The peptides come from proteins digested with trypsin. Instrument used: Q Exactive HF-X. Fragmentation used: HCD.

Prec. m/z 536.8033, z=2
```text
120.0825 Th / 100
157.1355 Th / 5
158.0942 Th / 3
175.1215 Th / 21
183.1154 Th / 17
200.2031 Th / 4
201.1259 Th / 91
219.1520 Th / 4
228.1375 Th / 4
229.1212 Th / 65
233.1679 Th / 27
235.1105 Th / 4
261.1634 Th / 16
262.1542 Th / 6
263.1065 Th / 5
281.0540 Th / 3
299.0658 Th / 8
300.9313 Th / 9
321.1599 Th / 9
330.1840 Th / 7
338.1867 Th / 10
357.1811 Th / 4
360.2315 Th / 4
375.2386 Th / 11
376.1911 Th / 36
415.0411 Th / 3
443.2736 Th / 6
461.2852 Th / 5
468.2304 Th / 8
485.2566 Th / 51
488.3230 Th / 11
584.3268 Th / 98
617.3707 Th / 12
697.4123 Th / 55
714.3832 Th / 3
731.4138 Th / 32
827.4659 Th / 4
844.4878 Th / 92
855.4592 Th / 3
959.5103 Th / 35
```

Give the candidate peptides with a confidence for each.
  LDFLVFYR	0.99

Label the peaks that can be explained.
120.08,F immonium
158.09,y1-NH3
175.12,y1
201.13,a2
229.12,b2
233.17,int(FL-CO)
235.11,int(DF-CO)
261.16,int(FL)
263.11,int(DF)
321.16,y2-NH3
338.19,y2
360.23,int(FLV)
376.19,b3
468.23,y3-NH3
485.26,y3
584.33,y4
697.41,y5
844.49,y6
959.51,y7

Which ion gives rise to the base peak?
m/z: 120.0825 | Ion: F immonium | Description: the immonium ion of phenylalanine

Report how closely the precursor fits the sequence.
Referenced to the computed m/z of 536.7949, the error is +15.6 ppm.

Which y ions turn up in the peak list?
y1, y2, y3, y4, y5, y6 and y7.